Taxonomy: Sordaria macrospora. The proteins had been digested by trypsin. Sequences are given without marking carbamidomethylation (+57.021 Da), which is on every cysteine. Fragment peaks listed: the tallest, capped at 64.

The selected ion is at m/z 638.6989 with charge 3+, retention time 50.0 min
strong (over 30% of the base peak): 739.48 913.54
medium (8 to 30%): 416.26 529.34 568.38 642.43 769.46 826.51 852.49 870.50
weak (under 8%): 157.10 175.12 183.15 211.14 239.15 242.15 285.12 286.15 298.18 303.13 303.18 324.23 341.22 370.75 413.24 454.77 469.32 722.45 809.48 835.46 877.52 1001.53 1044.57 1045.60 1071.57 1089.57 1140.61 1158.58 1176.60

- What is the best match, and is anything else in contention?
  KQIVVSGGTMSSPLILQR (very strong)

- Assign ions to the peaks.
  175.12 y(1) | 303.18 y(2) | 416.26 y(3) | 529.34 y(4) | 642.43 y(5) | 739.48 y(6) | 826.51 y(7) | 913.54 y(8) | 469.32 b(4) | 568.38 b(5) | 769.46 b(8) | 870.50 b(9) | 1001.53 b(10) | 286.15 y(2)-NH3 | 722.45 y(6)-NH3 | 809.48 y(7)-NH3 | 239.15 b(2)-H2O | 852.49 b(9)-H2O | 1158.58 b(12)-NH3 | 183.15 internal PL-CO | 211.14 internal PL | 242.15 internal QI | 298.18 internal SPL | 303.13 internal SGGT | 324.23 internal PLI | 341.22 internal QIV

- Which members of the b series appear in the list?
  b4, b5, b8, b9 and b10.

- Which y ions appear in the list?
  y1, y2, y3, y4, y5, y6, y7 and y8.

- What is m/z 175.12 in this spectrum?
  That peak, m/z 175.12, is y(1): the last residue (R), charge 1+.

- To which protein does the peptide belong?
  Glucose-methanol-choline oxidoreductase N-terminal domain-containing protein (SMACR_06860, A0A8S8Z9Q7), residues 262 to 279.